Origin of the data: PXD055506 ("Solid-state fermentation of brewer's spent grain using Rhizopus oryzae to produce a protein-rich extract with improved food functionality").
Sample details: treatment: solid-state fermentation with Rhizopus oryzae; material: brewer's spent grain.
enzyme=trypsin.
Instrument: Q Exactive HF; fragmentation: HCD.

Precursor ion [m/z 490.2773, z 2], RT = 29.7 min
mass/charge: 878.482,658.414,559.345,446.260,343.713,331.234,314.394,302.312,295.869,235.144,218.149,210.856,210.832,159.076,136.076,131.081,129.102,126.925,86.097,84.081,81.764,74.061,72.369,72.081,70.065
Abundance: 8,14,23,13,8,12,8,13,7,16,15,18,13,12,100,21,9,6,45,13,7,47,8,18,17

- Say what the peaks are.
  218.149 y2 +AK, 331.234 y3 +I, 446.260 y4 +D, 559.345 y5 +L, 658.414 y6 +V, 159.076 b2 +TG, 129.102 y1-18, 74.061 a1, 131.081 a2, 72.081 imm. V, 84.081 imm. K-17, 86.097 imm. L/I, 136.076 imm. Y

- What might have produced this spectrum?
  TGYVLDIAK, probability 0.99

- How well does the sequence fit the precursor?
  Expected m/z 490.2766; deviation +1.5 ppm.

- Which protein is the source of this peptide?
  Ricin B lectin domain-containing protein (G6F64_000150, A0A9P7BY05, Rhizopus oryzae), residues 59 to 67; number of other genes with the same peptide: 1.

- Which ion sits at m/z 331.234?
  Peak at m/z 331.234, assigned y3: the last 3 residues (IAK), charge 1+.

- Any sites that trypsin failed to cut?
  None were missed.